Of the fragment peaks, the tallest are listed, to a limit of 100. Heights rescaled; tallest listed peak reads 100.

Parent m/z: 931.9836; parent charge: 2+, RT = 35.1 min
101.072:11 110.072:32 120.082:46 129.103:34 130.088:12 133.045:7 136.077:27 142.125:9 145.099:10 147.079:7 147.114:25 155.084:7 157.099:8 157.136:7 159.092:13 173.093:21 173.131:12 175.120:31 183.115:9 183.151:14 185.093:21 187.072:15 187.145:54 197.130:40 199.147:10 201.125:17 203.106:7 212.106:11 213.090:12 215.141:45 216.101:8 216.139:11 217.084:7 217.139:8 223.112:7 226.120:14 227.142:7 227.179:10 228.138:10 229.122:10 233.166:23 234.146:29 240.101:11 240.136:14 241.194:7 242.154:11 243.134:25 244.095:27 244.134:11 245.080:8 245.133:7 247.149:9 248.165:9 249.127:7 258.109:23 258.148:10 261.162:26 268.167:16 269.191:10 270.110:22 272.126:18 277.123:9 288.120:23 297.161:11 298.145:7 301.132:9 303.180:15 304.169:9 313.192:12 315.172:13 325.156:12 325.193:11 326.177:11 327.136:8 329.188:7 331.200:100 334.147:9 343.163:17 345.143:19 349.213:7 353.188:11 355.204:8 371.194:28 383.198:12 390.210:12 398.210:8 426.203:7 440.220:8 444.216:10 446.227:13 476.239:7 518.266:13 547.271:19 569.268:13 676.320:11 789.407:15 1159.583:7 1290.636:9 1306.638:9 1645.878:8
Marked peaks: 101.072 is imm(Q), 120.082 is imm(F), 129.103 is y1-H2O, 130.088 is y1-NH3, 147.114 is y1, 187.145 is a2, 197.130 is b2-H2O, 215.141 is b2, 216.139 is y2-H2O, 234.146 is y2, 244.095 is int(ADG), 268.167 is b3-H2O, 270.110 is int(TAD-H2O), 272.126 is int(DGV), 288.120 is int(TAD), 304.169 is int(GVF), 313.192 is y3-H2O, 331.200 is y3, 343.163 is int(ADGV), 345.143 is int(TADG), 371.194 is int(LEQ), 383.198 is b4-H2O, 440.220 is b5-H2O, 446.227 is y4, 518.266 is int(FLEQ), 547.271 is y5, 676.320 is y6, 789.407 is y7, 1159.583 is y10
Sequences that fit:
  ITADGVFLEQLETDPSK [almost certain]
Modified residues: none | Formula: C82H131N19O30 | Error: +11.7 ppm | Intensity explained: 46% | Bond coverage: 9 of 16 | Measured neutral mass: 1861.953 Da | Order not fixed by the main ion series: I1-T2, A3-F7, L8-Q10

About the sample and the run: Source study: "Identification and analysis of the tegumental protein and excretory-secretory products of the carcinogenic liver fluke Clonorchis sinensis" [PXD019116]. The study's record names Rattus norvegicus and Clonorchis sinensis. The sample: time: adult stage. Digestion protease: trypsin. Source instrument: LTQ Orbitrap Elite.